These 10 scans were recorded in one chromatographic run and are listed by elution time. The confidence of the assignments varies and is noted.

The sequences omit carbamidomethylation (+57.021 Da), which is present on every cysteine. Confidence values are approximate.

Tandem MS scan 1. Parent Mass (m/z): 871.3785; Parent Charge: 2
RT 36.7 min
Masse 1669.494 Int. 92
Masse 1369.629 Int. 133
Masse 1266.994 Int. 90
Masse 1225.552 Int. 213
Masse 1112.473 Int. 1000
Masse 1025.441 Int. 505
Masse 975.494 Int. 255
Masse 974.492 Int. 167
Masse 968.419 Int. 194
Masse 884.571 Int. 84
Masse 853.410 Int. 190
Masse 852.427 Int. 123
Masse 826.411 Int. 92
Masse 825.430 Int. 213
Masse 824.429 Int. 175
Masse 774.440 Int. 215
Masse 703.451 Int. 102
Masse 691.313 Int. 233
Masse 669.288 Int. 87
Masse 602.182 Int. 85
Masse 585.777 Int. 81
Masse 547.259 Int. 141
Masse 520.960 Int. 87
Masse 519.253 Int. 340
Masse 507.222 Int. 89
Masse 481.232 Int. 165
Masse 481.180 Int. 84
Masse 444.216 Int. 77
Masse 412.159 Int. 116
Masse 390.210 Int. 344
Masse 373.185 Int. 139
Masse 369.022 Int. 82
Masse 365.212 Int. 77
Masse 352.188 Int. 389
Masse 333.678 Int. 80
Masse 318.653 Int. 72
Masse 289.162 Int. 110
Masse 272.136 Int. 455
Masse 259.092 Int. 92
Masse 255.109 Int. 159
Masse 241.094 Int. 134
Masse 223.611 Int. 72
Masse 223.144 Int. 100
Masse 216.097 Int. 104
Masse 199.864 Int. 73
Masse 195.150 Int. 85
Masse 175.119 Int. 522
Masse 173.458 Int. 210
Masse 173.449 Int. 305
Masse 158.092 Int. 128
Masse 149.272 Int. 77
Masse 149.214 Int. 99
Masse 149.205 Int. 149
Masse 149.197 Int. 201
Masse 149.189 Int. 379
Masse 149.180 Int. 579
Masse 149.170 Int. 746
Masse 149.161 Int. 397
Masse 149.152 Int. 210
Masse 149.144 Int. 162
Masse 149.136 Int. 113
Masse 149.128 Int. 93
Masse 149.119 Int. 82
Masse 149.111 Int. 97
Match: GGSGGGGSISGGGYGSGGGSGGR
Est. probability: 90%
Formula: C66H104N26O30; Calculated monoisotopic mass: 1740.7412 Da; Precursor error: +0.7 ppm; Source protein: Keratin, type II cytoskeletal 2 epidermal (KRT2, P35908); Protein positions: 550-572; Measured neutral mass: 1740.742 Da; Order taken from the database: G1-S8, G12-Y14, G15-S16, G17-S20
Identified fragments:
ion	m/z
y14	1112.473
y1	175.119
y13	1025.441
y3-NH3	272.136
y9	691.313
y15	1225.552
y12	968.419
y7	547.259
b4-H2O	241.094
y1-NH3	158.092
b7-H2O	412.159
y3	289.162

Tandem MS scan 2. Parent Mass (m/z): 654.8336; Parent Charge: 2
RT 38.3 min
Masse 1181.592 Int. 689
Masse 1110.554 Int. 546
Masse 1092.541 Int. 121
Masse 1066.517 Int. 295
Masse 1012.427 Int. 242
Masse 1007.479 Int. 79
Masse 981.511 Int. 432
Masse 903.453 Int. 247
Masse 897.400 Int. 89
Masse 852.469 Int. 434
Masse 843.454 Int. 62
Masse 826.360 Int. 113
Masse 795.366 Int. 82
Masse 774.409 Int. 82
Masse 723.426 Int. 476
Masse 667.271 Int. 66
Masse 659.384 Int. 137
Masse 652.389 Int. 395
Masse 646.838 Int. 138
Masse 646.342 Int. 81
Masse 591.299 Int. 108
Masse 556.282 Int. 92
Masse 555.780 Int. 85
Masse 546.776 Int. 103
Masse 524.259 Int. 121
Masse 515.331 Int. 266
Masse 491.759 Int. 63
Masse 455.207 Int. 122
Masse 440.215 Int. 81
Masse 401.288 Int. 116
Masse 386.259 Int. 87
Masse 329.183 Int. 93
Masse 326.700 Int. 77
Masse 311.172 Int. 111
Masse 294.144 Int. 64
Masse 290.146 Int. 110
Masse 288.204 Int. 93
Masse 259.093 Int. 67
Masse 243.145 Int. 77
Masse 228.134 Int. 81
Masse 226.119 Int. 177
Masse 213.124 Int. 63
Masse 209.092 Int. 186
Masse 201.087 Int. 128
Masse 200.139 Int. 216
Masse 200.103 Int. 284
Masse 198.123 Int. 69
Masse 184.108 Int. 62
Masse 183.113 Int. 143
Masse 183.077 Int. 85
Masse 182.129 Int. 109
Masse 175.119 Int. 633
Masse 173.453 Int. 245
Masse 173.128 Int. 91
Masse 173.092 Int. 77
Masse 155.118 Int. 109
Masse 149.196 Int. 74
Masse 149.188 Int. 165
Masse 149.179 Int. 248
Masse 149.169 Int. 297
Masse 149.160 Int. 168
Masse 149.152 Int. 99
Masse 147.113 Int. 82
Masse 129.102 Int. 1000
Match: NKYEDEINKR
Est. probability: 80%
Could also be: anything else (20%)
Measured neutral mass: 1307.653 Da
Identified fragments:
ion	m/z
y1	175.119
y8	1066.517
y7	903.453
b2-NH3	226.119
y5	659.384
y6	774.409
b2	243.145
Apparently also in the isolation window: KAEEEAHNLIR, charge 2, m/z 655.35; its peaks: b2 200.139, y2 288.204, b3 329.183, y3 401.288, y4 515.331, y5 652.389, y6 723.426, b7 795.366, y7 852.469, y8 981.511, y9 1110.554, y10 1181.592

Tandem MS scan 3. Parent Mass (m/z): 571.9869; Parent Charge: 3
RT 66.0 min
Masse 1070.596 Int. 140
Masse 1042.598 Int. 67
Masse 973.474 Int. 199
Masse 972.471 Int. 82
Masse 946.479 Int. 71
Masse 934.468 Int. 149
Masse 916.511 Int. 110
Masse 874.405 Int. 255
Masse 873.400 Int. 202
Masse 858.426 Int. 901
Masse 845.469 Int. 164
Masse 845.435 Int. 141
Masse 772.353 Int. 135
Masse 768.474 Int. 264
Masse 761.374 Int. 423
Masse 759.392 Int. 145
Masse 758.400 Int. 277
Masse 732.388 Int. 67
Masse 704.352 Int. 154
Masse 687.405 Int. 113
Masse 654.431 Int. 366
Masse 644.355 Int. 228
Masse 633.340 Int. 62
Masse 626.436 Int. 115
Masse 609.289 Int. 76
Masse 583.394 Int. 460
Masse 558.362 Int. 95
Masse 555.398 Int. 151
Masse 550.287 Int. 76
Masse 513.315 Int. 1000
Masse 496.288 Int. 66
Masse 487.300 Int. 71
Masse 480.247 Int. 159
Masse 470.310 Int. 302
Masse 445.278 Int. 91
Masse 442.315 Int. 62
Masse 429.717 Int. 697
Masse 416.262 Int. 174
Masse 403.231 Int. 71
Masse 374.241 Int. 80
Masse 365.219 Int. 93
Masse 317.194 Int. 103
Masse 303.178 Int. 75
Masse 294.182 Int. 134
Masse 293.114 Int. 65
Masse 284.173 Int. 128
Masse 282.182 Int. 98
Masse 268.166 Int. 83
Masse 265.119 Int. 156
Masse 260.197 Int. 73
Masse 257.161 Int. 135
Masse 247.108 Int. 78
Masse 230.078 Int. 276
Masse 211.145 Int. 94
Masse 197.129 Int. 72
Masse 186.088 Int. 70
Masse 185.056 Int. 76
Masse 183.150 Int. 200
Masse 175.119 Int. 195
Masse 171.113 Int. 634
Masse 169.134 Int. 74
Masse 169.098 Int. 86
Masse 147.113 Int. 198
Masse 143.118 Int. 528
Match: RTVLIANTSNMPVAAR
Est. probability: 99%
Formula: C72H128N24O22S; Calculated monoisotopic mass: 1712.9356 Da; Precursor error: +1.9 ppm; Source protein: V-type ATP synthase alpha chain (ntpA, D5RFM7); Protein positions: 287-302; Measured neutral mass: 1712.939 Da; Order taken from the database: R1-L4
Identified fragments:
ion	m/z
y5	513.315
b5	583.394
b6	654.431
b4	470.310
y7	758.400
b7	768.474
y6	644.355
y1	175.119
y4	416.262
a5	555.398
y8	845.435
b10	1070.596
y5++	257.161
a6	626.436
y3	317.194
internal PVA	268.166
y9	946.479
a10	1042.598
y5-NH3	496.288
a4	442.315

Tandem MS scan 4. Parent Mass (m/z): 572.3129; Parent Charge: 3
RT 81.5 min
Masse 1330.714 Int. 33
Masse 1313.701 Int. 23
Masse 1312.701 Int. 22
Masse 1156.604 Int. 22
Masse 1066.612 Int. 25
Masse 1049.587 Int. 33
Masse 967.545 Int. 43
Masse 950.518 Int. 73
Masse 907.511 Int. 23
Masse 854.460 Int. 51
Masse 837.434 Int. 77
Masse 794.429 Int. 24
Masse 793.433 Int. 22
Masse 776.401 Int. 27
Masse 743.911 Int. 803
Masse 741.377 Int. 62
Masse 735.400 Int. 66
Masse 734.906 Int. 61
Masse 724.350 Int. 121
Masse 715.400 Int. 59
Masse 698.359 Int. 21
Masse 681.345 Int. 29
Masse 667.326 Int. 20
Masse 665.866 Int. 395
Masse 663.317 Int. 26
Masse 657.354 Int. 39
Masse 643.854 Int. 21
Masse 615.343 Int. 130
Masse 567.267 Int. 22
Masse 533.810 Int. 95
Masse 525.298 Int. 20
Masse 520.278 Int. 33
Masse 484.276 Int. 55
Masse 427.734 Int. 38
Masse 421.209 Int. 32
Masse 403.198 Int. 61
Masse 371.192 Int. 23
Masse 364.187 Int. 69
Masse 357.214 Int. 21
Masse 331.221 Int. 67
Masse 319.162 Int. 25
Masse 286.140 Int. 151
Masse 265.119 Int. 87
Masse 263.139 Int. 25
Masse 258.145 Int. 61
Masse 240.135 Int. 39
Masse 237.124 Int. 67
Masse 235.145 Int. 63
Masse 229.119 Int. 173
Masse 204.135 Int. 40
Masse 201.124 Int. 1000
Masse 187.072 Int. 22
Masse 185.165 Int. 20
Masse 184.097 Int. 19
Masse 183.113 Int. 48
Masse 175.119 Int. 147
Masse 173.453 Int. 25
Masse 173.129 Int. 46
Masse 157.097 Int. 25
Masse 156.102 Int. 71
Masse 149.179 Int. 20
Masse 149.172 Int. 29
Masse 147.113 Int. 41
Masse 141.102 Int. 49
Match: DIGVTYVILGHSERR
Est. probability: 99%
Formula: C75H123N23O23; Calculated monoisotopic mass: 1713.9162 Da; Precursor error: +0.4 ppm; Source protein: Triosephosphate isomerase (tpiA, Q8RDX7); Protein positions: 85-99; Measured neutral mass: 1713.917 Da; Order taken from the database: D1-I2, G10-E13
Identified fragments:
ion	m/z
a2	201.124
y13++	743.911
y11++	665.866
b2	229.119
b3	286.140
y1	175.119
y10++	615.343
y6-NH3	724.350
y9++	533.810
internal TY	265.119
y7-NH3	837.434
y8-NH3	950.518
internal VTY	364.187
y2	331.221
internal TY-CO	237.124
y13-NH3++	735.400
internal YV-CO	235.145
y6	741.377
y13-H2O++	734.906
a3	258.145
y12++	715.400
y8++	484.276
y7	854.460
y8	967.545
y11-NH3++	657.354
y7++	427.734
y11	1330.714
y9-NH3	1049.587
internal GVTY	421.209
internal YV	263.139
internal GV	157.097
y9	1066.612
y6++	371.192
y11-NH3	1313.701
y5-NH3	667.326
y9-NH3++	525.298

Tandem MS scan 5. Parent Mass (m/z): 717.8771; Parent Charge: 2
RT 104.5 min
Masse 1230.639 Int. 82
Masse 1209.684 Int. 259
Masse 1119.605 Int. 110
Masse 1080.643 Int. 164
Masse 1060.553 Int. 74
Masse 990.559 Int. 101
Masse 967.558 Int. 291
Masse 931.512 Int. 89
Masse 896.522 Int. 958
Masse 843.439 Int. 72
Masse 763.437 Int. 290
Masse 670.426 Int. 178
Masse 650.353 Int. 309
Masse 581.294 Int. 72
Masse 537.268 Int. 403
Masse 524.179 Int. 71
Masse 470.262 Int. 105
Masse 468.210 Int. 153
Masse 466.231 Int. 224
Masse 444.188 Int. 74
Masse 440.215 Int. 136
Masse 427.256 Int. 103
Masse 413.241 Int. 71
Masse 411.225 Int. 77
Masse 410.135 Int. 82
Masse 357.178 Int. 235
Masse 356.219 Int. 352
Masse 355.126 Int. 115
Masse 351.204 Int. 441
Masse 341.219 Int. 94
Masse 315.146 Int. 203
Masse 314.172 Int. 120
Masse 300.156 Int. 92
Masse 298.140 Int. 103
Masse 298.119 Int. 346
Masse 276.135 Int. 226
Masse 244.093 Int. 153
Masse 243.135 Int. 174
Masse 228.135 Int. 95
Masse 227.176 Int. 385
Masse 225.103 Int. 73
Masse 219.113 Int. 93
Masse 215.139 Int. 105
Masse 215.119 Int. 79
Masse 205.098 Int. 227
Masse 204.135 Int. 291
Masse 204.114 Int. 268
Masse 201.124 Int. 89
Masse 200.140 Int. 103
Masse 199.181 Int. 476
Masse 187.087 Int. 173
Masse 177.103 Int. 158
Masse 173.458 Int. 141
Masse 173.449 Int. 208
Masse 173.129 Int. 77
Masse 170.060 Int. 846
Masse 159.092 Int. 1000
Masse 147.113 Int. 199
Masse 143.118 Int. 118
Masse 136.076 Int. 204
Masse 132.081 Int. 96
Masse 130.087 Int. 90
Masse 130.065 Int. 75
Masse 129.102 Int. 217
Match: WQENIIIADFGK via the M+1 peak
Est. probability: 90%
Formula: C67H100N16O19; Calculated monoisotopic mass: 1432.7351 Da; Measured neutral mass: 1433.740 Da (M+1 peak); Order taken from the database: W1-Q2, N4-I5
Identified fragments:
ion	m/z
imm W	159.092
y3	351.204
y5	537.268
b2-NH3	298.119
y6	650.353
y2	204.135
y7	763.437
internal ENI	357.178
y4	466.231
y1-H2O	129.102
b2	315.146
y1	147.113
y10	1119.605
internal ENII	470.262
y9	990.559
internal NII	341.219
internal IAD	300.156
y1-NH3	130.087
b3	444.188
internal IIAD	413.241
Apparently also in the isolation window: IIELAPEALITPR, charge 2, m/z 718.43; its peaks: b2 227.176, b3 356.219, y6 670.426, y8 896.522, y9 967.558, y10 1080.643, y11 1209.684

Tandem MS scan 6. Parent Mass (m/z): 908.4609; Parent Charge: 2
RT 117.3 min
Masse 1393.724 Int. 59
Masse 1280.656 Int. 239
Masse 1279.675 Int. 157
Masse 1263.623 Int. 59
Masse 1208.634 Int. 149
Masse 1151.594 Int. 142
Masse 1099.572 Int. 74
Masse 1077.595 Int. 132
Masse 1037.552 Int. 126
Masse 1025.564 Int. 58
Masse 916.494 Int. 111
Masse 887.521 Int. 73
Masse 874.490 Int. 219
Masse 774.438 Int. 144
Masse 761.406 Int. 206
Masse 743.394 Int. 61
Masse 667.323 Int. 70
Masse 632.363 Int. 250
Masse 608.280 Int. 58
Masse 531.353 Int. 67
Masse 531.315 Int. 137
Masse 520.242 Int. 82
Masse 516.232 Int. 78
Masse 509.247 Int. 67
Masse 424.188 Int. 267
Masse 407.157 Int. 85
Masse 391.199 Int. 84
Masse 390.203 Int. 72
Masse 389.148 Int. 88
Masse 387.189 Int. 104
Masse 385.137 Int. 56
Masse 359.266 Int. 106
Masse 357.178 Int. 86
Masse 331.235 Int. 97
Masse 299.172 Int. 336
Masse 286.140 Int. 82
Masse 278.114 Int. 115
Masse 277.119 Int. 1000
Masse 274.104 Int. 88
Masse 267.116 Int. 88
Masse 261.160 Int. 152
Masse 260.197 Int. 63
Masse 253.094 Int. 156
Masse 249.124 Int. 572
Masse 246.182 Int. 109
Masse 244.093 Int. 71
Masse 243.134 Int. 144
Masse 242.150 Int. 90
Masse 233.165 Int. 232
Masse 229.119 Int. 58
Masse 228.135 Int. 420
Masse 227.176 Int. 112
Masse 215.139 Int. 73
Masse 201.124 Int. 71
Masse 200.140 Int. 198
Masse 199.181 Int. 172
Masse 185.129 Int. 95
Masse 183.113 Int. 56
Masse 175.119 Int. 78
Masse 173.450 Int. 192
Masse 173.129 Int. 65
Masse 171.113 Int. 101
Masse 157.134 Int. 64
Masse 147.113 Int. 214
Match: GLDNHAMGTLFEEIIR
Est. probability: 90%
Formula: C79H126N22O25S; Calculated monoisotopic mass: 1814.8985 Da; Precursor error: +4.8 ppm; Source protein: site-specific DNA-methyltransferase (adenine-specific) (hsdM, D5RDS5); Protein positions: 171-186; Measured neutral mass: 1814.907 Da; Order taken from the database: G1-L2, N4-H5, G8-I15
Identified fragments:
ion	m/z
y11	1279.675
y10	1208.634
y9	1077.595
b2	171.113
b3	286.140
y1	175.119
b6	608.280
Apparently also in the isolation window: FEFLENYLETGDLVK, charge 2, m/z 908.95; its peaks: y1 147.113, y2 246.182, b2 277.119, y3 359.266, b3 424.188, y5 531.315, y6 632.363, y7 761.406, y8 874.490, y9 1037.552, y10 1151.594, y12 1393.724

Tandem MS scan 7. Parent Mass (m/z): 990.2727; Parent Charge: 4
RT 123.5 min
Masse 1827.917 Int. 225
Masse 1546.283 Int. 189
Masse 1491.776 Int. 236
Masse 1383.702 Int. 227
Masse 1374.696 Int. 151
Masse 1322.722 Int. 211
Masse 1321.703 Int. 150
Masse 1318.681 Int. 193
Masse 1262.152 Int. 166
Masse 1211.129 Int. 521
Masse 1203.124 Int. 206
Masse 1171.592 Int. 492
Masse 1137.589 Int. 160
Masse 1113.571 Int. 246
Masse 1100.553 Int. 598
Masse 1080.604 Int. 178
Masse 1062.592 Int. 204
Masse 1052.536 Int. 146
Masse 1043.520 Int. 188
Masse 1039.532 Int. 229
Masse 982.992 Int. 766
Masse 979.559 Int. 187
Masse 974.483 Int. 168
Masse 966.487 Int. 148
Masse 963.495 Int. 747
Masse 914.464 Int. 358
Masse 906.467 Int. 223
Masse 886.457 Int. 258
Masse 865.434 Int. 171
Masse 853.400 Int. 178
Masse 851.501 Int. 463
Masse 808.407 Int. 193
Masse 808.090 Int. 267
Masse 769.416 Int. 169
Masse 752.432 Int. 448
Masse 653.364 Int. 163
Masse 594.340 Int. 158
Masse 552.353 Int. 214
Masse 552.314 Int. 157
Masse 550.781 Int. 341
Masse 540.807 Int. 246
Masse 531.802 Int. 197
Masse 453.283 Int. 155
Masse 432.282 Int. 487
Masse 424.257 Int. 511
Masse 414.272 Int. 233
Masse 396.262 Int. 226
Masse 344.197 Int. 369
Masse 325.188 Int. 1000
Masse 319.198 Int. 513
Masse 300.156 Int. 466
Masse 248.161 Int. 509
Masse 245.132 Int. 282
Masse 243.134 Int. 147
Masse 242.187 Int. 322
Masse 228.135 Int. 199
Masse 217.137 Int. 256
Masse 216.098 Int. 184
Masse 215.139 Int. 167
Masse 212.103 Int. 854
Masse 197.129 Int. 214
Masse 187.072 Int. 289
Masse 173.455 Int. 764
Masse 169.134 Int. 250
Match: DAIKPNLVQTLENTPVFIHGGPFANIAHGCNSILATK
Est. probability: 99%
Formula: C177H281N49O52S; Calculated monoisotopic mass: 3957.0571 Da; Precursor error: +1.2 ppm; Source protein: Formate--tetrahydrofolate ligase (fhs, Q8RHF4); Protein positions: 248-284; Measured neutral mass: 3957.062 Da; Order taken from the database: D1-A2, K4-L7, L11-E12, N13-T14, P15-F17, G20-I26, C30-I33, T36-K37
Identified fragments:
ion	m/z
internal PNL	325.188
internal PN	212.103
y19++	982.992
y9	963.495
y10	1100.553
y23++	1211.129
y3	319.198
internal PNLV	424.257
y2	248.161
y11	1171.592
y4	432.282
b3	300.156
b8	851.501
b7	752.432
internal PVF	344.197
y18++	914.464
y10++	550.781
internal IK	242.187
b2	187.072
internal PV-CO	169.134
b10++	540.807
y4-H2O	414.272
y20++	1039.532
y18	1827.917
y8	906.467
internal PV	197.129
b12	1322.722
b10-H2O	1062.592
internal NL	228.135
b10-H2O++	531.802
y25++	1318.681
b9	979.559
internal NT	216.098
b10	1080.604
b14++	769.416
y19-NH3++	974.483
internal TL	215.139
internal PNLVQT	653.364
internal PVFIH	594.340
internal PNLVQ	552.314
internal IKPN	453.283
y26-NH3++	1374.696
internal LE	243.134

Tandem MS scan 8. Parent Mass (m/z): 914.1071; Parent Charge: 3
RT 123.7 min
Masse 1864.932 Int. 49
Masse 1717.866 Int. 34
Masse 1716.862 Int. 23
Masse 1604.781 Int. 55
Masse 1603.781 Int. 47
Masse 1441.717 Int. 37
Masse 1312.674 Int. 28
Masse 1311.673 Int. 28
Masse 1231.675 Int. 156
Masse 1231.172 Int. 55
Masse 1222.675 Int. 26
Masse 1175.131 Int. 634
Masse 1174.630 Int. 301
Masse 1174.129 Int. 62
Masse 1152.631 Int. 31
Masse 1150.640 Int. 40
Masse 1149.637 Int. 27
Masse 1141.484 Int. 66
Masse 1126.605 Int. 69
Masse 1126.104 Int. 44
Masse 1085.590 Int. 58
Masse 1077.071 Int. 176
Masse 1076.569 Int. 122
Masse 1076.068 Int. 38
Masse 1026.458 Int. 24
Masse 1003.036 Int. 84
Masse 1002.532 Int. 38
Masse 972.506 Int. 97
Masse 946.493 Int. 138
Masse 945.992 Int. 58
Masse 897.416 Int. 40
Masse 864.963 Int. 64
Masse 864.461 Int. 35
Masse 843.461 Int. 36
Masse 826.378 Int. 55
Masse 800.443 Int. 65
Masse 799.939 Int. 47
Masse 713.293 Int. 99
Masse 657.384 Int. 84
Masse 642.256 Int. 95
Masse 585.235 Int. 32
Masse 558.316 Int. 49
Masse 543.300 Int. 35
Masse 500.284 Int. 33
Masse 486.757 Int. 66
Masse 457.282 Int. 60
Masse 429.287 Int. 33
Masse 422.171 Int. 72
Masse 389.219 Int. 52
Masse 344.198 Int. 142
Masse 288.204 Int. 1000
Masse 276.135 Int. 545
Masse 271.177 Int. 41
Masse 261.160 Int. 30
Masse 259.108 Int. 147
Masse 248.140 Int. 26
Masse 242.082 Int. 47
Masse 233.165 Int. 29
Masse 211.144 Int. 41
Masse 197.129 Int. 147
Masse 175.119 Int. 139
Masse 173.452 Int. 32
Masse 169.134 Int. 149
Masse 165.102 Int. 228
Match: GLHHLVWEIVDNSVDEALAGYCDK
Est. probability: 90%
Formula: C121H182N32O39S; Calculated monoisotopic mass: 2739.2963 Da; Precursor error: +1.2 ppm; Source protein: DNA gyrase subunit B (gyrB, D5RE78); Protein positions: 36-59; Measured neutral mass: 2739.299 Da; Order taken from the database: G1-L5, V10-V14, C22-K24
Identified fragments:
ion	m/z
y6	713.293
b8	972.506
y5	642.256
b6	657.384
y3	422.171
b8++	486.757
y10	1141.484
b9	1085.590
y7	826.378
b5	558.316
y8	897.416
b7	843.461
b9++	543.300
y4	585.235
y9	1026.458

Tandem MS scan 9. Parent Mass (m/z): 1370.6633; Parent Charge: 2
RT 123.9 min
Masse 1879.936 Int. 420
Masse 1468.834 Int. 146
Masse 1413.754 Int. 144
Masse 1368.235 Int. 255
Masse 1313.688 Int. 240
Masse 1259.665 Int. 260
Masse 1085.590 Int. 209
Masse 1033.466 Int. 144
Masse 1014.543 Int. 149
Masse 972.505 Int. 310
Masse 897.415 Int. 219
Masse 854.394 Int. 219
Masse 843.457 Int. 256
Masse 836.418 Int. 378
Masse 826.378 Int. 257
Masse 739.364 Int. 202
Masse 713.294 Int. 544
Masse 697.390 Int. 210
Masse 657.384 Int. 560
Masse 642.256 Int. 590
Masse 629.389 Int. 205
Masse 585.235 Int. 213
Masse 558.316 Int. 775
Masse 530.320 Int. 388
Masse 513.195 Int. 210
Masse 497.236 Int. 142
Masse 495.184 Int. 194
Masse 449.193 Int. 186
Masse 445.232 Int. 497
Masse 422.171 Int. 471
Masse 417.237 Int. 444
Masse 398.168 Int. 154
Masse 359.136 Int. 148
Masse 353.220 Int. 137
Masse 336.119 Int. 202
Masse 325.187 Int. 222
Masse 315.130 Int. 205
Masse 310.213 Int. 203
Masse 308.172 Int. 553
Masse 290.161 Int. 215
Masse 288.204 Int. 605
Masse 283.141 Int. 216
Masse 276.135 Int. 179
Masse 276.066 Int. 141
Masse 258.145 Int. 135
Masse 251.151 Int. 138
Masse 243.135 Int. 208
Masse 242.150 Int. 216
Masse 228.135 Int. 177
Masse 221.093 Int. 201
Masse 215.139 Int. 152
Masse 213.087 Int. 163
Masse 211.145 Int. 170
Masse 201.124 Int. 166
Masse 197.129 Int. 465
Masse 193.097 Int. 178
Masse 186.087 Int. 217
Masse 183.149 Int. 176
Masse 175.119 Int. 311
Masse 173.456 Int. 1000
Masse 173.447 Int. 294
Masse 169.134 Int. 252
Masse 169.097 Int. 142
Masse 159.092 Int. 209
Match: GLHHLVWEIVDNSVDEALAGYCDK
Est. probability: 99%
Formula: C121H182N32O39S; Calculated monoisotopic mass: 2739.2963 Da; Precursor error: +5.8 ppm; Source protein: DNA gyrase subunit B (gyrB, D5RE78); Protein positions: 36-59; Measured neutral mass: 2739.312 Da; Order taken from the database: G1-H3, V10-E16, C22-K24
Identified fragments:
ion	m/z
b5	558.316
y5	642.256
b6	657.384
b3	308.172
y6	713.294
b4	445.232
y3	422.171
a4	417.237
a5	530.320
b8	972.505
y7	826.378
b7	843.457
y8	897.415
internal LAG	242.150
b3-H2O	290.161
y4	585.235
imm W	159.092
b9	1085.590
a6	629.389
y18-H2O++	1033.466

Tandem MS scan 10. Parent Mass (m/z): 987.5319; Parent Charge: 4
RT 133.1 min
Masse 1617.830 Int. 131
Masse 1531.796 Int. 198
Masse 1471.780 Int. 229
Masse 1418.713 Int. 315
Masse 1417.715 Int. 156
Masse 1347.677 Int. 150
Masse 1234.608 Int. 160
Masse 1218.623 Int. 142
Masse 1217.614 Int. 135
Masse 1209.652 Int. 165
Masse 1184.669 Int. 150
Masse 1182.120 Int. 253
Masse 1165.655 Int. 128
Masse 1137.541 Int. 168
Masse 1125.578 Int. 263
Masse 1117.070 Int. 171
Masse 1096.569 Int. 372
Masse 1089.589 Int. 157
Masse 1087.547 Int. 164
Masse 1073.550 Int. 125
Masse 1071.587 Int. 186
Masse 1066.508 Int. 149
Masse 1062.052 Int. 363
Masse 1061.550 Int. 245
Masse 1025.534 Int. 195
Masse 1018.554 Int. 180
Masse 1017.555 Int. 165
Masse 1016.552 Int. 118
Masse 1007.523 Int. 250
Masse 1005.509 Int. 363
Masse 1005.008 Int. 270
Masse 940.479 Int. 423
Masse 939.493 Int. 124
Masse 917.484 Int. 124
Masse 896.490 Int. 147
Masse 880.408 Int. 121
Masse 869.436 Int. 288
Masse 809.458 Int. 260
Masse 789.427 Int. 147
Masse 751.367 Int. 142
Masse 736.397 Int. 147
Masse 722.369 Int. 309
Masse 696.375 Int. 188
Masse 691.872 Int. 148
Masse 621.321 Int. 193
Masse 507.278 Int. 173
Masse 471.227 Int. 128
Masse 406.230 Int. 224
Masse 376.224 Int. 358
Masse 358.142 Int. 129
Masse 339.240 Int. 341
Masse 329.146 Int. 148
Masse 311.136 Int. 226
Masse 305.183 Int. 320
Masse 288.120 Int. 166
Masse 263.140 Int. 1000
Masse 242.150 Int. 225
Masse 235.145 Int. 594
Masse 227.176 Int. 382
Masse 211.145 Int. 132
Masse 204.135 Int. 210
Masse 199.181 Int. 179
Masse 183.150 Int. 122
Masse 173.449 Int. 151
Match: VYLPLKPMEISEAILQLEYLNRVFFAFTNTTTGK
Est. probability: 99%
Formula: C185H288N42O51S; Calculated monoisotopic mass: 3946.0954 Da; Precursor error: +0.8 ppm; Source protein: Ribosome hibernation promoting factor (raiA, D5RD85); Protein positions: 131-164; Measured neutral mass: 3946.098 Da; Order taken from the database: V1-Y2, P4-E9, S11-A13, E18-V23, G33-K34
Identified fragments:
ion	m/z
b2	263.140
a2	235.145
y9	940.479
internal IL	227.176
y17++ 13C	1005.509
y18++ 13C	1062.052
b3	376.224
internal PLK	339.240
y3	305.183
y7	722.369
y8	869.436
y17++	1005.008
y19++	1125.578
y20++	1182.120
y18++	1061.550
b13	1471.780
internal LQ	242.150
y4	406.230
y2	204.135
y6	621.321
internal PLKPME	696.375
b9	1071.587
internal IL-CO	199.181
y5	507.278
y19-NH3++	1117.070
internal SEA	288.120
y10	1087.547
y11	1234.608
b10	1184.669
b12-H2O++	691.872
b13++	736.397
internal LP	211.145
internal PME	358.142
internal PMEI	471.227
internal LP-CO	183.150

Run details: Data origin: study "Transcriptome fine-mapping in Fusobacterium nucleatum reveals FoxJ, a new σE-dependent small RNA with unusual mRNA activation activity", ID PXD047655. Derived from Fusobacterium nucleatum subsp. nucleatum ATCC 23726. Sample conditions: strain: ATCC 23726; material: cells; genome: NZ_CP028109.1. Protein digestion was performed with trypsin. Fragment spectra were generated by HCD and measured on Orbitrap Fusion.